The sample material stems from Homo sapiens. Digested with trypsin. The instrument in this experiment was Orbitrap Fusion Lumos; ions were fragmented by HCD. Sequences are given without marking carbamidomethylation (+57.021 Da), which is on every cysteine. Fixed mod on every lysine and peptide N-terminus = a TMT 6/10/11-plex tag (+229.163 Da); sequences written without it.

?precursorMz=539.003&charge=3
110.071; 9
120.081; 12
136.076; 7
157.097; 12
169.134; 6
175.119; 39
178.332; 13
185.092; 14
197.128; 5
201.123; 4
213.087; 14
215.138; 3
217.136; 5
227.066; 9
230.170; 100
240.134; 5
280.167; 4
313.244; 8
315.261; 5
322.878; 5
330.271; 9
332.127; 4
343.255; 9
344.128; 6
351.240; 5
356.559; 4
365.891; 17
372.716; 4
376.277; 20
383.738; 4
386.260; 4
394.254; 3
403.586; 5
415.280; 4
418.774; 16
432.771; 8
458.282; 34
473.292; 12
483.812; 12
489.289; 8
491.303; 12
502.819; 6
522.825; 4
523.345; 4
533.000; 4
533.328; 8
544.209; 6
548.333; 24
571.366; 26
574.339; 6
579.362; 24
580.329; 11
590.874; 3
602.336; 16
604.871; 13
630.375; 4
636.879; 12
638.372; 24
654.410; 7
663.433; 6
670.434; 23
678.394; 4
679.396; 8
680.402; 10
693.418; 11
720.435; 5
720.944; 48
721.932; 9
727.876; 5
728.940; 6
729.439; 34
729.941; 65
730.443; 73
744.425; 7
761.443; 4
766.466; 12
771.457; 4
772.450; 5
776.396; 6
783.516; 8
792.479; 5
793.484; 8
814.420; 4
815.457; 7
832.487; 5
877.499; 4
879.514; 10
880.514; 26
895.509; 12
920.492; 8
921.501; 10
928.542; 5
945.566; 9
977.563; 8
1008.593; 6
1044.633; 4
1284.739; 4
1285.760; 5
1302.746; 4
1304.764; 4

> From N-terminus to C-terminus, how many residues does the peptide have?
10 residues.

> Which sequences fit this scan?
LDIVLANKDR
ID confidence: very high

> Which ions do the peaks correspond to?
175.12: y1; 230.17: intact tag; 315.26: a1; 343.26: b1; 372.72: y4-NH3++; 458.28: b2; 473.29: y6++; 522.83: y7++; 533.00: precursor-H2O+++; 533.33: precursor-NH3+++; 571.37: b3; 579.36: y8++; 630.38: y3-NH3; 636.88: y9++; 663.43: b8++; 670.43: b4; 720.94: b9++; 744.43: y4-NH3; 761.44: y4; 783.52: b5; 815.46: y5-NH3; 832.49: y5; 928.54: y6-NH3; 945.57: y6; 1044.63: y7

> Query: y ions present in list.
y1, y4, y5, y6, y7, y8 and y9.

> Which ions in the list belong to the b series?
b1, b2, b3, b4, b5, b8 and b9.

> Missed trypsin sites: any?
1, namely after K8.

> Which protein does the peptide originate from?
Ribonucleoside-diphosphate reductase large subunit (RRM1, P23921), residues 121 to 130.